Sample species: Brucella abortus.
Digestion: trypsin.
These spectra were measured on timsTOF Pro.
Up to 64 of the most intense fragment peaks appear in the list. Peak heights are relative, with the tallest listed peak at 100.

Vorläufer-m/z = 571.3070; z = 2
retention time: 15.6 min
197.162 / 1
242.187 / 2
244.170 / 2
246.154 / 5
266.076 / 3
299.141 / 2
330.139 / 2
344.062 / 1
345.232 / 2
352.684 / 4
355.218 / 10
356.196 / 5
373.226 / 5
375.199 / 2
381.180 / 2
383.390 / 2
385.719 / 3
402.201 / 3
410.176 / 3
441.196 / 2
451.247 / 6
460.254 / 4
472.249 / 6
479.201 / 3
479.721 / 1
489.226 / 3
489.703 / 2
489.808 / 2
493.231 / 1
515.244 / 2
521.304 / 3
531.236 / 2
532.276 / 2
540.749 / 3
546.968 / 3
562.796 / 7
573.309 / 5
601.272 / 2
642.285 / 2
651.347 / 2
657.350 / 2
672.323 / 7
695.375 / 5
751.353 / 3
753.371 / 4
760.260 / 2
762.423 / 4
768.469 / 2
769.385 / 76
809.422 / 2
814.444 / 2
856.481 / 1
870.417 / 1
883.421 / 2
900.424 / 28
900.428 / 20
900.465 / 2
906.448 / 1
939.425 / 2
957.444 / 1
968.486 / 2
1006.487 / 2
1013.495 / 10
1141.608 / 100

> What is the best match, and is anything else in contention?
KLMPAEPEAR - near certain, 99%

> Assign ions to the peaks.
y2: 246.154
y3: 375.199
y4: 472.249
y6: 672.323
y7: 769.385
y8: 900.424
y9: 1013.495
b2: 242.187
b3: 373.226
b3-H2O: 355.218
b3-NH3: 356.196
a3: 345.232
prec-NH3++: 562.796
prec: 1141.608

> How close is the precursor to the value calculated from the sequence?
The calculated m/z comes out at 571.3053, for an error of +2.9 ppm.

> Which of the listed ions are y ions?
y2, y3, y4, y6, y7, y8 and y9.